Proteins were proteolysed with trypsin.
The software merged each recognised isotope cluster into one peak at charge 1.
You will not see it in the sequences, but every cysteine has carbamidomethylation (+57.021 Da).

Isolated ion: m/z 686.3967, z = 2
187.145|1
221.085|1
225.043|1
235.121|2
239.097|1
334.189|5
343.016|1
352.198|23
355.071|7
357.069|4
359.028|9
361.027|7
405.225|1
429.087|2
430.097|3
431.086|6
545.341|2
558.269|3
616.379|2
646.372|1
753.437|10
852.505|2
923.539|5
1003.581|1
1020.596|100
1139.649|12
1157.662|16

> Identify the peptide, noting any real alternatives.
TLHPAVHAGILSR
Posterior probability: 0.99

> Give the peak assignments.
y5+ = 545.341, y6+ = 616.379, y7+ = 753.437, y8+ = 852.505, y9+ = 923.539, y10+ = 1020.596, y11+ = 1157.662, b3+ = 352.198, y11-H2O+ = 1139.649, b3-H2O+ = 334.189, b8-H2O++ = 405.225, a2+ = 187.145, int. HP = 235.121

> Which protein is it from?
Bifunctional purine biosynthesis protein ATIC (SFRICE_001796, A0A2H1W273, Spodoptera frugiperda), residues 68 to 80; the same sequence is also encoded elsewhere (other genes: 2).